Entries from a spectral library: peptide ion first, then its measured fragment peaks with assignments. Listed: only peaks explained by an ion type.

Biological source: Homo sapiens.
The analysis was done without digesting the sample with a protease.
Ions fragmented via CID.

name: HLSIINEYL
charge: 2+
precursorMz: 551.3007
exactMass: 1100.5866
#m/z;相対強度;帰属
244.093;23;int(NE)
295.165;239;y2+
404.221;117;b7++
406.197;18;y3-H2O+
407.156;80;int(NEY)
424.208;26;y3+
433.255;12;b4-H2O+
451.266;31;b4+
476.749;40;b8-H2O++
477.240;95;b8-NH3++
485.753;999;b8++
520.240;12;y4-H2O+
564.350;153;b5+
651.335;25;y5+
678.394;65;b6+
807.436;786;b7+
953.473;30;b8-NH3+
970.499;383;b8+
END
Est. probability: 99%

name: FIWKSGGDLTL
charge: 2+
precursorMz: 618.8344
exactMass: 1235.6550
#m/z;相対強度;帰属
233.149;61;y2+
233.164;230;a2+
261.159;135;b2+
315.180;44;int(WK)
402.215;34;int(WKS)
447.237;117;b3+
488.758;116;y9++
544.280;164;b10-H2O++
553.287;511;b10++
575.337;44;b4+
662.337;95;y7+
790.430;146;y8+
891.435;52;b8+
958.495;140;y9-H2O+
976.508;999;y9+
1004.519;297;b9+
1105.568;63;b10+
END
Est. probability: 99%

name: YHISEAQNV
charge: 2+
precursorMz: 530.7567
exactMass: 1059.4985
#m/z;相対強度;帰属
215.102;65;y2-NH3+
232.129;289;y2+
301.130;155;b2+
343.160;51;y3-NH3+
360.187;65;y3+
414.215;99;b3+
415.195;82;b7++
431.224;175;y4+
463.212;110;b8-H2O++
463.704;241;b8-NH3++
472.217;999;b8++
501.246;76;b4+
630.288;324;b5+
647.301;63;y6+
701.326;225;b6+
760.385;102;y7+
811.375;47;b7-H2O+
829.384;986;b7+
943.426;185;b8+
END
Est. probability: 99%

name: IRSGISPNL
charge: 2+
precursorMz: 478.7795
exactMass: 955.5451
#m/z;相対強度;帰属
212.103;124;int(PN)
246.145;33;y2+
253.166;65;b2-NH3+
270.193;91;b2+
325.187;23;y3-H2O+
326.171;73;y3-NH3+
343.198;641;y3+
356.210;27;b7++
404.227;61;b8-H2O++
404.720;65;b8-NH3++
413.205;30;y4-NH3+
413.232;428;b8++
430.230;464;y4+
470.269;52;parent-NH3++
527.330;649;b5+
596.352;105;b6-H2O+
614.363;999;b6+
687.367;170;y7+
694.386;32;b7-NH3+
825.458;158;b8+
826.446;197;y8-NH3+
843.474;24;y8+
END
Est. probability: 99%

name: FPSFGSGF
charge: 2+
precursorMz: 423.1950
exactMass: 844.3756
#m/z;相対強度;帰属
120.080;153;F immonium
166.086;336;y1+
223.107;320;y2+
310.139;157;y3+
349.150;105;y4-H2O+
367.160;123;y4+
461.217;119;b4-H2O+
479.230;331;b4+
514.229;142;y5+
536.248;163;b5+
623.282;449;b6+
662.293;333;b7-H2O+
680.304;999;b7+
END
Est. probability: 95%

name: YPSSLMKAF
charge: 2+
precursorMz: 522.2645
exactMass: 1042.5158
#m/z;相対強度;帰属
233.128;219;a2+
261.123;475;b2+
383.202;236;y7-H2O++
440.733;999;y8++
479.229;226;y4-NH3+
496.260;280;y4+
609.343;222;y5+
765.397;269;y7-H2O+
783.403;832;y7+
807.415;250;b7+
878.439;428;b8+
END
Est. probability: 99%